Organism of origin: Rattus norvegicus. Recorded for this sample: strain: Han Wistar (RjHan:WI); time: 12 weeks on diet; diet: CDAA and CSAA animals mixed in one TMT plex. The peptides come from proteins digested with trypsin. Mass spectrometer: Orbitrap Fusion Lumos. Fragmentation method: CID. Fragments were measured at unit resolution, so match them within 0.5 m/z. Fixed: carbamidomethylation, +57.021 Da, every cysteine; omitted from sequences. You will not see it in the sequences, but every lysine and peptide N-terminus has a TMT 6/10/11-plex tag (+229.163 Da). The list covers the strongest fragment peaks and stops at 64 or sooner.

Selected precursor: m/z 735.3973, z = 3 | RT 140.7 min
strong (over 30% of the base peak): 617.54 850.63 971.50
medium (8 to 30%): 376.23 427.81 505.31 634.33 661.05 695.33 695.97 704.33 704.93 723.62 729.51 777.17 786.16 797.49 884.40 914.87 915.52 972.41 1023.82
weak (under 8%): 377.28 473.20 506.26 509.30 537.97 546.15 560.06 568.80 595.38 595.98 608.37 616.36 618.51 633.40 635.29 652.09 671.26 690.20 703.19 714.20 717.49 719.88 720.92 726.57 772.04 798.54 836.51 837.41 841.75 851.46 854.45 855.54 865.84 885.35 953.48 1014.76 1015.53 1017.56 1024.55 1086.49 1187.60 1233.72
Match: RLLLEYTDSSYEEK - secure
Matched intensity: 71%; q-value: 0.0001; Observed mass: 2203.170 Da
Assignments: 376.23 -> y1 +K | 505.31 -> y2 +E | 634.33 -> y3 +E | 797.49 -> y4 +Y | 884.40 -> y5 +S | 971.50 -> y6 +S | 1086.49 -> y7 +D | 1187.60 -> y8 +T | 427.81 -> b5²⁺ | 1017.56 -> b6 +Y | 509.30 -> b6²⁺ | 1233.72 -> b8 +TD | 617.54 -> b8²⁺ | 661.05 -> b9²⁺ +S | 704.33 -> b10²⁺ +S | 786.16 -> b11²⁺ +Y | 850.63 -> b12²⁺ +E | 914.87 -> b13²⁺ +E | 616.36 -> y3-H2O | 953.48 -> y6-H2O | 595.38 -> b3-NH3 | 836.51 -> b5-H2O | 695.33 -> b10-H2O²⁺ | 777.17 -> b11-H2O²⁺ | 729.51 -> p-H2O³⁺ | 377.28 -> y1 M+1 | 506.26 -> y2 M+1 | 635.29 -> y3 M+1 | 798.54 -> y4 M+1 | 885.35 -> y5 M+1 | 972.41 -> y6 M+1